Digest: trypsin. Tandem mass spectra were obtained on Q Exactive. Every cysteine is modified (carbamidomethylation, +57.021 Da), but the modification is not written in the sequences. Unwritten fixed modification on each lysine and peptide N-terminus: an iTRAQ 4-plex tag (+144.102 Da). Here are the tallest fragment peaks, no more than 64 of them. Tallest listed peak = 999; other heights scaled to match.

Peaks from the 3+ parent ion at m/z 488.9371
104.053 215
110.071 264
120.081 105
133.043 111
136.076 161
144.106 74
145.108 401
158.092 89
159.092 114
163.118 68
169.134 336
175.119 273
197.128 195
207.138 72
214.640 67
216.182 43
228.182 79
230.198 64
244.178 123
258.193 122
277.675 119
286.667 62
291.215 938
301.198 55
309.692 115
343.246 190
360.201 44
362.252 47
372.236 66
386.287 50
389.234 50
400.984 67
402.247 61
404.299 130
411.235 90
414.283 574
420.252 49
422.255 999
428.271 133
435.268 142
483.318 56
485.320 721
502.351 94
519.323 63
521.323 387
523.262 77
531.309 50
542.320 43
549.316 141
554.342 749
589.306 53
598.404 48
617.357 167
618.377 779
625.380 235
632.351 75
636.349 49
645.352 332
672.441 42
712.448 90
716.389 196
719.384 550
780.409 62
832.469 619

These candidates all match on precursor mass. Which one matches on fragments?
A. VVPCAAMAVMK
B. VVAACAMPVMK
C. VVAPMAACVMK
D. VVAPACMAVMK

Choice B, VVAACAMPVMK. b and y ions matched to peaks: 5 for A, 11 for B, 6 for C and 6 for D.

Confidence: very strong
Fragment matches: y1 (291.22), y2 (422.26), y3 (521.32), y4 (618.38), y4++ (309.69), b1 (244.18), b2 (343.25), b3 (414.28), b4 (485.32), b5 (645.35), b6 (716.39), a1 (216.18), a3 (386.29), a5 (617.36), internal PV-CO (169.13), internal PV (197.13), imm. M (104.05), imm. C(cam) (133.04), tag ion (145.11)